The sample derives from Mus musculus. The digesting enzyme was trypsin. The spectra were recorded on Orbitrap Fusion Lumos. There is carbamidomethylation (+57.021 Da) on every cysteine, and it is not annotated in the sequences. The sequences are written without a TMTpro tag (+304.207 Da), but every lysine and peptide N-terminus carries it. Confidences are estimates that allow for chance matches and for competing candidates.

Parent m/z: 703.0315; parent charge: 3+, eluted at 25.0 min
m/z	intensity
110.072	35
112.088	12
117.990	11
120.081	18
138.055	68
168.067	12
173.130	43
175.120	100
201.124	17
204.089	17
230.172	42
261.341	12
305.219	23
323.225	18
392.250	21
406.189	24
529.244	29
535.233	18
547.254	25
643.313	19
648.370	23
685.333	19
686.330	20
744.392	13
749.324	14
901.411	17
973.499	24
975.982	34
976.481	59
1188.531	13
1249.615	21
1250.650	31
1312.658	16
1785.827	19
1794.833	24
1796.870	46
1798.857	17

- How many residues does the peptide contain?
  The peptide has 13 residues.

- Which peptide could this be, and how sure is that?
  SAANFSEKEEACR, probability 0.99

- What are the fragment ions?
  immonium R-NH3 at 112.088, immonium F at 120.081, y1 at 175.120, intact tag at 305.219, b1 at 392.250, y3 at 406.189, y4 at 535.233, b4 at 648.370, y8 at 1312.658

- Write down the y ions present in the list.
  y1, y3, y4 and y8.

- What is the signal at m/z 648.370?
  m/z 648.370, ion b4, the first 4 residues (SAAN), charge 1+.

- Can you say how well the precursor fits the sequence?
  The calculated m/z equals 703.0293; accordingly, the error equals +3.1 ppm.

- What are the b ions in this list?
  b1 and b4.